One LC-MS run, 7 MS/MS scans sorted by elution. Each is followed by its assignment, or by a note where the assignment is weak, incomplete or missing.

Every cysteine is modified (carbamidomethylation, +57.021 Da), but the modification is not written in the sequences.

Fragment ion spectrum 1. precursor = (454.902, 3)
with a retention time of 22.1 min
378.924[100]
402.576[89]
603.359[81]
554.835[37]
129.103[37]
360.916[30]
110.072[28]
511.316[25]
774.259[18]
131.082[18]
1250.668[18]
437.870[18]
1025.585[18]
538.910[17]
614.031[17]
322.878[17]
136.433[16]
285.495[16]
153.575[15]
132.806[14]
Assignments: 131.082 y(2)++, 129.103 b(2)++
Matches: {"KKEWWESAGNK": 0.60, "something else": 0.40}

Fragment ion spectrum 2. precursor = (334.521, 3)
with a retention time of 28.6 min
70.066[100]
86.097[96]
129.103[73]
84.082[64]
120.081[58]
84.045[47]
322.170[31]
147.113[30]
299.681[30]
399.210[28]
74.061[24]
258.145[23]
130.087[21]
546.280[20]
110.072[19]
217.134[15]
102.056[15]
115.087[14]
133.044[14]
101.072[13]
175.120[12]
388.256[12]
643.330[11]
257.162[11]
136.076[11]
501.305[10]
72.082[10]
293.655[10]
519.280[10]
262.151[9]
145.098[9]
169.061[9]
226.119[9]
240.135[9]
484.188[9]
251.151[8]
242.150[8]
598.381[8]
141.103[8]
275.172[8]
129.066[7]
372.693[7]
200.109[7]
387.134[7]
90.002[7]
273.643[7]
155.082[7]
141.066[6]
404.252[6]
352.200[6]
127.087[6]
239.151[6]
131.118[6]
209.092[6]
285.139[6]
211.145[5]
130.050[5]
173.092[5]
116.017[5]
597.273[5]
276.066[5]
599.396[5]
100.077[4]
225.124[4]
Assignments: 147.113 y(1), 74.061 y(1)++, 275.172 y(2), 388.256 y(3), 129.103 y(1)-H2O, 130.087 y(1)-NH3, 257.162 y(2)-H2O, 258.145 y(2)-NH3, 597.273 b(6)-NH3, 240.135 int PAA, 70.066 immonium P, 84.045 immonium Q-NH3, 84.082 immonium K-NH3, 86.097 immonium L/I, 101.072 immonium Q, 136.076 immonium Y
Matches: {"NPPAAYIQK": 0.90}
Species: Mus musculus; Order not shown by the fragments: N1-Y6

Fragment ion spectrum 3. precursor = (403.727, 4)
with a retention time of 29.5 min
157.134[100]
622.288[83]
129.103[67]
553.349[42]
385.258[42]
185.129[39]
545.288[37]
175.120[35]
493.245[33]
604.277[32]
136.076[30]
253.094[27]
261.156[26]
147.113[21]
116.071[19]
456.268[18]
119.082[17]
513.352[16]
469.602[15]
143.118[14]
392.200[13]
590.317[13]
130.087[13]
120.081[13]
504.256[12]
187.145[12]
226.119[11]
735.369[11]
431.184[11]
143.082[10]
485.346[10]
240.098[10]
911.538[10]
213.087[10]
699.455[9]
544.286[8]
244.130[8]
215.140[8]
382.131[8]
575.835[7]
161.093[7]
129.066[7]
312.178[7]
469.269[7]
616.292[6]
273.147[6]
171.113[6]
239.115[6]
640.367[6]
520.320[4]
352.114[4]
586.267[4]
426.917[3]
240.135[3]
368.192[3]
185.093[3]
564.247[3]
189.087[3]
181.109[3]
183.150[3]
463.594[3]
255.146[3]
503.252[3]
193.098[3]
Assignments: 175.120 y(1), 385.258 y(3), 513.352 y(4), 699.455 y(6), 911.538 y(8), 456.268 y(8)++, 520.320 y(9)++, 189.087 b(2), 575.835 y(10)-NH3++, 161.093 a(2)
Matches: {"STQQQKPDSVKPLR": 0.90}
Species: Mus musculus; Order not shown by the fragments: S1-T2, P7-D8, S9-V10, P12-L13

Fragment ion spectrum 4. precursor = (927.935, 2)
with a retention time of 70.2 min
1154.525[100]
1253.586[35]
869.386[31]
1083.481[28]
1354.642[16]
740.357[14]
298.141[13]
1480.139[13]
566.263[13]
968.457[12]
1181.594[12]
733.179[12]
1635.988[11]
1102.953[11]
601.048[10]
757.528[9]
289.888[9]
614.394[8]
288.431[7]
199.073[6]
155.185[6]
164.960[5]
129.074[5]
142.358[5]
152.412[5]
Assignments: 869.386 y(9), 968.457 y(10), 1083.481 y(11), 1154.525 y(12), 1253.586 y(13), 1354.642 y(14), 199.073 b(2)-H2O, 298.141 b(3)-H2O
Matches: {"ESVANTVADVESSGSTSSK": 0.90}
Species: Mus musculus; Order not shown by the fragments: E1-N5, E11-K19

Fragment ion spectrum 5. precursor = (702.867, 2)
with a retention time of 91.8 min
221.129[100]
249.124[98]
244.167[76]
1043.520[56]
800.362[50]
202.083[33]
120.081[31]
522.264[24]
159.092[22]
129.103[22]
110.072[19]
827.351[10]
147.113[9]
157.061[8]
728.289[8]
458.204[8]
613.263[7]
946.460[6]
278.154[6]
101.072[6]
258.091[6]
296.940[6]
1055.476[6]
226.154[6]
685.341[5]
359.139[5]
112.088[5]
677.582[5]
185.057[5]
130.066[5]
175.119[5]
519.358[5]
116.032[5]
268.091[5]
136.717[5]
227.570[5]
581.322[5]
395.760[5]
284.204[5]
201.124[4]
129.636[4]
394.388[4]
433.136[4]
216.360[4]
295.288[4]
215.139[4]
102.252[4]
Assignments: 147.113 y(1), 244.167 y(2), 946.460 y(8), 1043.520 y(9), 522.264 y(9)++, 249.124 b(2), 129.103 y(1)-H2O, 226.154 y(2)-H2O, 221.129 a(2), 201.124 int TV, 258.091 int PC, 359.139 int PCT, 458.204 int PCTV, 120.081 immonium F
Matches: {"TFLPCTVNLDPK": 0.90}
Order not shown by the fragments: T1-F2, C5-D10

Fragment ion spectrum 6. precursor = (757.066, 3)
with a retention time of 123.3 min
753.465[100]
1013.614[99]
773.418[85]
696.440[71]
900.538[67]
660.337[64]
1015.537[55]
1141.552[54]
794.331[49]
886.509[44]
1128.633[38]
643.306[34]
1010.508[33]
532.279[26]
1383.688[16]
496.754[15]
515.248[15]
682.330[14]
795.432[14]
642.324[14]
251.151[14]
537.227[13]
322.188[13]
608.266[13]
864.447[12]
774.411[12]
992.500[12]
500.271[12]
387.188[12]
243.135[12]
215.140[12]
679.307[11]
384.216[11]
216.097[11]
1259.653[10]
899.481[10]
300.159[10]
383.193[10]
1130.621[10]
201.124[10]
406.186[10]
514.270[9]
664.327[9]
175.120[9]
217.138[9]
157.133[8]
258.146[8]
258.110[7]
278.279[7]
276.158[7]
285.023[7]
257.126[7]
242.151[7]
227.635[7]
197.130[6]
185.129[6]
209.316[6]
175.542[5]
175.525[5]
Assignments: 276.158 y(2), 532.279 y(4), 660.337 y(5), 773.418 y(6), 886.509 y(7), 1015.537 y(8), 1128.633 y(9), 1259.653 y(10), 251.151 b(2), 322.188 b(3), 682.330 b(6), 795.432 b(7), 1010.508 b(9), 1141.552 b(10), 1383.688 b(12), 258.146 y(2)-H2O, 387.188 y(3)-NH3, 514.270 y(4)-H2O, 515.248 y(4)-NH3, 642.324 y(5)-H2O, 643.306 y(5)-NH3, 664.327 b(6)-H2O, 864.447 b(8)-H2O, 992.500 b(9)-H2O, 496.754 b(9)-H2O++, 197.130 int TL-H2O, 201.124 int LS, 215.140 int TL, 216.097 int SQ, 242.151 int LQ, 243.135 int LE, 257.126 int QQ, 258.110 int QE
Matches: {"LHAVCTLSQMLEILQQQEK": 0.99}
Species: Mus musculus; Order not shown by the fragments: L1-H2, V4-T6, S8-Q9, E18-K19
Probably mixed in: ALDTVLFGPPLLTR, 2+, precursor 756.95. Ions: 175.120 y(1), 185.129 b(2), 300.159 b(3), 500.271 b(5), 696.440 y(6), 753.465 y(7), 900.538 y(8), 1013.614 y(9)

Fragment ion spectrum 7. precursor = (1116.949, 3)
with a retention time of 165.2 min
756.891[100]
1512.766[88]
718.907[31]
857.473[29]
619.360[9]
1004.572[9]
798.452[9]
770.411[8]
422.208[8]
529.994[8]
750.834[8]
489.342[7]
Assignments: 857.473 y(9), 1512.766 y(15), 756.891 y(15)++
Matches: {"LGLAEQSVLAALAQAVSLTPPGQEFPTAVVDAGK": 0.60, "something else": 0.40}

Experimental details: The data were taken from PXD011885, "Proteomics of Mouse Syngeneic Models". In terms of species, the sample is from Mus musculus. Lysis in 100 mM sodium carbonate; 20,000 g pellet as membrane fraction solubilised in RIPA; FASP digestion with trypsin/LysC; nano-LC C18 EASY-Spray column on Q Exactive, label-free (LFQ). The enzyme used for digestion was trypsin. These are HCD spectra acquired on Q Exactive.